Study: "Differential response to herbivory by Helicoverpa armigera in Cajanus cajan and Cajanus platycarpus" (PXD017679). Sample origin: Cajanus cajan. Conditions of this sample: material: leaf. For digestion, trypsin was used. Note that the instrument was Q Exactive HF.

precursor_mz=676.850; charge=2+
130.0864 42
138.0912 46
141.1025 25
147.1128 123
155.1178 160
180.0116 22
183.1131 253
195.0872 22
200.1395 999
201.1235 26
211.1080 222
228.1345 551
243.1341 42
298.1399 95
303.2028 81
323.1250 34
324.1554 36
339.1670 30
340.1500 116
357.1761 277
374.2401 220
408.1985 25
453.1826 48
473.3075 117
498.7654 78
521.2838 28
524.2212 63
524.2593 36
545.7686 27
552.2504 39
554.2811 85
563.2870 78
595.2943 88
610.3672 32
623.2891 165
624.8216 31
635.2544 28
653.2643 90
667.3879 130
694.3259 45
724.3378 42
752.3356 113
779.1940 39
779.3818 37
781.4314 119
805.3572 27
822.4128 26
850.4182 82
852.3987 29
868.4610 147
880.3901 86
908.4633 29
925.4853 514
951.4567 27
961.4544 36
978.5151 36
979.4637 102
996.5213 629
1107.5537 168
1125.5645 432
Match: NLEAGSNGHVAGVK
Certainty: 0.99
Runners-up: none
PTMs: none; Molecular formula: C56H93N19O20; Calculated monoisotopic mass: 1351.6844 Da; Backbone bonds with an ion: 11 of 13; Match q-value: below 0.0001; From protein: monodehydroascorbate reductase (NADH) (KK1_014061, A0A151SV13); Observed mass: 1351.685 Da
Explained peaks: 130.0864: y1-NH3; 147.1128: y1; 195.0872: GH internal; 200.1395: a2; 211.1080: b2-NH3; 228.1345: b2; 243.1341: LE internal; 303.2028: y3; 339.1670: b3-H2O; 340.1500: b3-NH3; 357.1761: b3; 374.2401: y4; 408.1985: NGHV internal; 473.3075: y5; 498.7654: y11^2+; 554.2811: y12-H2O^2+; 563.2870: y12^2+; 610.3672: y6; 667.3879: y7; 781.4314: y8; 852.3987: a9; 868.4610: y9; 880.3901: b9; 908.4633: y10-NH3; 925.4853: y10; 961.4544: b10-H2O; 978.5151: y11-H2O; 979.4637: b10; 996.5213: y11; 1107.5537: y12-H2O; 1125.5645: y12